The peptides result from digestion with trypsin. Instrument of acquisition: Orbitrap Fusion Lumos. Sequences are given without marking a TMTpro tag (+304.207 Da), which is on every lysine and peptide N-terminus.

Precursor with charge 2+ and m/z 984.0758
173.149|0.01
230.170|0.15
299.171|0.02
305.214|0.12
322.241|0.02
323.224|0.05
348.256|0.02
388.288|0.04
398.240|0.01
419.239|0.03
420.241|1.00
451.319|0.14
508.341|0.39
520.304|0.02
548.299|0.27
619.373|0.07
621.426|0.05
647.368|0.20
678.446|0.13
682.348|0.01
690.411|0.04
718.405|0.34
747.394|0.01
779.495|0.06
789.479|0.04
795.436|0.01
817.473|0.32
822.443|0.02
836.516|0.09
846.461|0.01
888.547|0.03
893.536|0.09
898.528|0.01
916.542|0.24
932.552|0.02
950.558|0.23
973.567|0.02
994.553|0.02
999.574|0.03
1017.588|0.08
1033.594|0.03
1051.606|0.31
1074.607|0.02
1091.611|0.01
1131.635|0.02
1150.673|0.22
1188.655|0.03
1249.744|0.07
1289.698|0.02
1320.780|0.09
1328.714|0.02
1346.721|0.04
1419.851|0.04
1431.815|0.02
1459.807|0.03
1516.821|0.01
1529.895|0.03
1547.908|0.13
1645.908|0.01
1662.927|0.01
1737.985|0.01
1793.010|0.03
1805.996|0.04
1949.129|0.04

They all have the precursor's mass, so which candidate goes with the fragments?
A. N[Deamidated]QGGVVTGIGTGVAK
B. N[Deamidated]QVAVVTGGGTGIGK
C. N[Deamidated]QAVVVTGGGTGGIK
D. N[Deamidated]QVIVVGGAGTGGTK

It is B, N[Deamidated]QVAVVTGGGTGIGK. b and y ions that find a matching peak: 14 for A, 28 for B, 24 for C and 8 for D.

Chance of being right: 0.99
Labelled peaks:
420.241: b1
508.341: y2
718.405: b4
817.473: b5
1051.606: y9
548.299: b2
916.542: b6
950.558: y8
1150.673: y10
647.368: b3
451.319: y1
678.446: y4
1547.908: y14
305.214: cleaved tag
836.516: y6
893.536: y7
1320.780: y12
1017.588: b7
1249.744: y11
619.373: a3
779.495: y5
621.426: y3
1419.851: y13
1346.721: b12
690.411: a4
789.479: a5
1459.807: b13
1188.655: b10
999.574: b7-H2O
1033.594: y9-H2O
1529.895: y14-H2O
888.547: a6
1074.607: b8
1289.698: b11
1431.815: a13
1131.635: b9
1328.714: b12-H2O
932.552: y8-H2O
299.171: QVA internal
520.304: a2
898.528: b6-H2O
1516.821: b14
398.240: QVAV internal